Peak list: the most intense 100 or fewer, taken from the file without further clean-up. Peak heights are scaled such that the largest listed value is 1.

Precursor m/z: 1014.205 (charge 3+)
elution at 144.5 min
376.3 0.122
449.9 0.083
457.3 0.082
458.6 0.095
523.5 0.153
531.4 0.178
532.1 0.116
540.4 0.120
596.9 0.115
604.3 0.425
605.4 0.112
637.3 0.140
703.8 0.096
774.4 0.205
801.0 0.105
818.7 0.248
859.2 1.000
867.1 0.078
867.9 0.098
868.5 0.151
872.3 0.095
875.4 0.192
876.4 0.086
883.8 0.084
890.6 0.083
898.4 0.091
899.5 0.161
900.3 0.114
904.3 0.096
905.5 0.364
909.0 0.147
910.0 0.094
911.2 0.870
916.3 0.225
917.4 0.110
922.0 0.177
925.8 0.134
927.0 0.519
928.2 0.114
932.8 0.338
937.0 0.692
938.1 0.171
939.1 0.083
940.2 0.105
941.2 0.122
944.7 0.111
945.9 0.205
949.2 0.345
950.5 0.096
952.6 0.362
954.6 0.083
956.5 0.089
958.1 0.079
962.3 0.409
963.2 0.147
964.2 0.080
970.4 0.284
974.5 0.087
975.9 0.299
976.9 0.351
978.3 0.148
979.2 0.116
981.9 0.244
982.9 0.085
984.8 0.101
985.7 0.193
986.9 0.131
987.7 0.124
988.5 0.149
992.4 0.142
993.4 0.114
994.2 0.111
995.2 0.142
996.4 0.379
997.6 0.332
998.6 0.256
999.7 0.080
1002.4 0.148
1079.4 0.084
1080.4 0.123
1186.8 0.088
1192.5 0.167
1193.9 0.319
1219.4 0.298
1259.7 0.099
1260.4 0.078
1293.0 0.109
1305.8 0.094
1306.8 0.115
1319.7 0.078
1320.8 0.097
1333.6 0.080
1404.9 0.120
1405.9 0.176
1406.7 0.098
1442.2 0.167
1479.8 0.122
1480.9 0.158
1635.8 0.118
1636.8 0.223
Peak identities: 376.3 y1 | 637.3 y3 | 774.4 y4 | 875.4 y5 | 988.5 y6 | 1319.7 y9 | 1479.8 y10 | 1635.8 y12 | 818.7 y12 2+ | 867.9 y13 2+ | 457.3 b2 | 604.3 b3 | 916.3 b6 | 1079.4 b7 | 1192.5 b8 | 1305.8 b9 | 1404.9 b10 | 904.3 b14 2+ | 962.3 b15 2+ | 898.4 b6-H2O | 899.5 b6-NH3 or y21 3+ | 605.4 b3 M+1 | 876.4 y5 M+1 | 917.4 b6 M+1
Peptide call: (+229.16)-NLFPNTYLIVGVC(+57.02)SDELTHNFK(+229.16) isolated at M+1
Conf.: 65%
Alternatives: (+229.16)-NLFPN(+0.98)TYLIVGVC(+57.02)SDELTHNFK(+229.16) - 5%
The extra dalton could be deamidation or an isotope peak.
Measured neutral mass: 3039.593 Da (M+1 peak)

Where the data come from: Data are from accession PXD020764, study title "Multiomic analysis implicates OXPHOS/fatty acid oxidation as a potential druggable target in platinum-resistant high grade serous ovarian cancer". The sample under study is from Homo sapiens. Paired high grade serous ovarian cancer cell lines taken from three patients before and after acquiring platinum resistance were treated with carboplatin (8 and 24 hours) or vehicle, in biological triplicate, and profiled by multiomics to find pathways linked to resistance. These runs are the acetylome of the cell lines, multiplexed as six TMT-10plex groups, each with a pooled bridge channel. Conditions of this sample: material: cells; health: high grade serous ovarian cancer; extract: acetyl-lysine peptide enrichment (acetylome); multiplexed conditions: cell line pairs (platinum-sensitive and resistant), carboplatin 8 h, 24 h or vehicle, plus bridge channel. enzyme=trypsin. Measured on Orbitrap Fusion (CID). Fragment masses are of low resolution, good to about 0.5 m/z.